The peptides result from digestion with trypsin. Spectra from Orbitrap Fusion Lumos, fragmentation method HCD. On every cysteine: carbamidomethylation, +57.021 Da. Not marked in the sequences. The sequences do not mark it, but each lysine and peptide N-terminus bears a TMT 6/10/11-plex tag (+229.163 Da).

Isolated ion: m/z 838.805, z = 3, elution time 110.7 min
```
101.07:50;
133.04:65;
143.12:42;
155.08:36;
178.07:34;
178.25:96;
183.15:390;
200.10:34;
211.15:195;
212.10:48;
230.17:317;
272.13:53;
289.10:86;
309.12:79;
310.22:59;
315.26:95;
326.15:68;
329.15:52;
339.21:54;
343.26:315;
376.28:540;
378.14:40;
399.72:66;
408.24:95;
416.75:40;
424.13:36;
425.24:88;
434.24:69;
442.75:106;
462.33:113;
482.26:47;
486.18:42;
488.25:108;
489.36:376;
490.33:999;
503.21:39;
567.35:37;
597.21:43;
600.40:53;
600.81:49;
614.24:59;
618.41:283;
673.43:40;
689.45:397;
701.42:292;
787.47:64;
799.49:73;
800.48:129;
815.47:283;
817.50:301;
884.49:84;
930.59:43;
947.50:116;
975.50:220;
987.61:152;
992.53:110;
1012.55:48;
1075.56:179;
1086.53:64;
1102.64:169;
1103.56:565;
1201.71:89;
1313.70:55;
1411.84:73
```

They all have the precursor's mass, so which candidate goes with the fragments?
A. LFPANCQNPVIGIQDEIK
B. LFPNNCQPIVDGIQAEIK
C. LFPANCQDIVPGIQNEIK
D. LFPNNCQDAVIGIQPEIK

B, LFPNNCQPIVDGIQAEIK. Match counts for b and y ions: 5 for A, 17 for B, 5 for C and 10 for D.

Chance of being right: 0.99
Marked peaks:
- 101.07: imm. Q
- 133.04: imm. C(cam)
- 183.15: int PI-CO
- 200.10: int QA
- 211.15: int PI
- 212.10: int PN
- 230.17: intact tag
- 272.13: int VDG
- 289.10: int CQ
- 310.22: int PIV
- 315.26: a1
- 326.15: int PNN
- 329.15: int QAE
- 339.21: int QPI
- 343.26: b1
- 376.28: y1
- 425.24: int PIVD
- 462.33: a2
- 482.26: int PIVDG
- 486.18: int PNNC
- 489.36: y2
- 490.33: b2
- 600.40: y3-H2O
- 614.24: int PNNCQ
- 618.41: y3
- 673.43: a4
- 689.45: y4
- 701.42: b4
- 787.47: a5
- 799.49: y5-H2O
- 800.48: y5-NH3
- 815.47: b5
- 817.50: y5
- 930.59: y6
- 947.50: a6
- 975.50: b6
- 987.61: y7
- 1075.56: a7
- 1086.53: b7-NH3
- 1102.64: y8
- 1103.56: b7
- 1201.71: y9
- 1313.70: b9
- 1411.84: y11